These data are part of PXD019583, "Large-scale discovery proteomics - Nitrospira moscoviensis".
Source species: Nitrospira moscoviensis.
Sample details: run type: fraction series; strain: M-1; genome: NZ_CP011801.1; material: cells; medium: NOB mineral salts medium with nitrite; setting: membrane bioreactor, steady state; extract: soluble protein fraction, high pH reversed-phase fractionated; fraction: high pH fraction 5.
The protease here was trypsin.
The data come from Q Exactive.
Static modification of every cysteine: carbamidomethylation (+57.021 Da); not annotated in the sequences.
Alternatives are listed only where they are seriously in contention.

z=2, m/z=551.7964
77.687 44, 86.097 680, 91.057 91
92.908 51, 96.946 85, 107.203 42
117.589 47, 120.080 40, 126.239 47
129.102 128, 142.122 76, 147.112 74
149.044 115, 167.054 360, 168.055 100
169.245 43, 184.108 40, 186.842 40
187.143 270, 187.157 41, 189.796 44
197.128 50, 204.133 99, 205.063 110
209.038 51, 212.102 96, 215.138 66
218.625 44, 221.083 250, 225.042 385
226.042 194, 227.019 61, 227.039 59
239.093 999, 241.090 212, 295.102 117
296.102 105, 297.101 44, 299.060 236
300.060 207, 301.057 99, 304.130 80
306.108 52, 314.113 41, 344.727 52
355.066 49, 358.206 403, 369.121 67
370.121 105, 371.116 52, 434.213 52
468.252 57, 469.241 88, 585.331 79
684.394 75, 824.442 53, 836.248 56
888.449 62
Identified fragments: 147.112 = y1; 358.206 = y3; 585.331 = y5; 684.394 = y6; 888.449 = y8; 215.138 = b2; 129.102 = y1-H2O; 468.252 = y4-H2O; 469.241 = y4-NH3; 197.128 = b2-H2O; 824.442 = b8-H2O; 187.143 = a2; 304.130 = internal-GM[Oxidation]V; 306.108 = internal-TGM[Oxidation]; 86.097 = imm L/I
Proposed peptides:
1. ITGM[Oxidation]VVQPNK - 99%
Molecular formula: C47H83N13O15S
Monoisotopic mass: 1101.5852 Da
Error: -6.3 ppm
Bonds covered: 5 of 9
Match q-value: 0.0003
Source protein: 2-isopropylmalate synthase (leuA, A0A0K2G8K3)
Species: Nitrospira moscoviensis
Stretches of unproven order: I1-T2, G3-M4, V6-Q7, P8-N9